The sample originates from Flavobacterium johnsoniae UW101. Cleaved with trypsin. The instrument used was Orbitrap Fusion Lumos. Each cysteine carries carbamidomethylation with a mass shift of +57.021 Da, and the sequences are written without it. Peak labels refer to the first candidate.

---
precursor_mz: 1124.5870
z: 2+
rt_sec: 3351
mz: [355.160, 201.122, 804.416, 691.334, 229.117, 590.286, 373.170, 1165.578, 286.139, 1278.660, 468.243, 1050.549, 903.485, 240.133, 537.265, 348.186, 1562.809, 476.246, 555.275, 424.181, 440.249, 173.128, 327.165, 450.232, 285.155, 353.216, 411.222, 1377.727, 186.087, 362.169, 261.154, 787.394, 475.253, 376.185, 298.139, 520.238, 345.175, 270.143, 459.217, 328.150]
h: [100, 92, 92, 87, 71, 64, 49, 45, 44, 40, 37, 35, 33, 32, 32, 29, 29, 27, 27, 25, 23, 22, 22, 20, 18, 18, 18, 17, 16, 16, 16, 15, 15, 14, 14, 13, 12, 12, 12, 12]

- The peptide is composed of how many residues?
  21 residues in total.

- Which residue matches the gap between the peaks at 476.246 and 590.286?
  The gap equals 114.040 and corresponds to asparagine (N), which has a residue mass of 114.043.

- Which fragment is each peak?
  186.087 = GQ internal, 201.122 = a2, 229.117 = b2, 261.154 = y2, 285.155 = GQV internal, 286.139 = b3, 345.175 = a4, 348.186 = y3, 355.160 = b4-H2O, 362.169 = DFV internal, 373.170 = b4, 376.185 = IDF internal, 459.217 = y4-NH3, 468.243 = b5-H2O, 475.253 = VIDF internal, 476.246 = y4, 555.275 = b6-H2O, 590.286 = y5, 691.334 = y6, 787.394 = y7-NH3, 804.416 = y7, 903.485 = y8, 1050.549 = y9, 1165.578 = y10, 1278.660 = y11, 1377.727 = y12, 1562.809 = y14

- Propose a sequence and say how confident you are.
  1. DLGSISIGQVIDFVLTNQSNK - 0.99

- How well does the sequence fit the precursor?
  The calculated m/z comes out at 1124.5946, for an error of -6.8 ppm.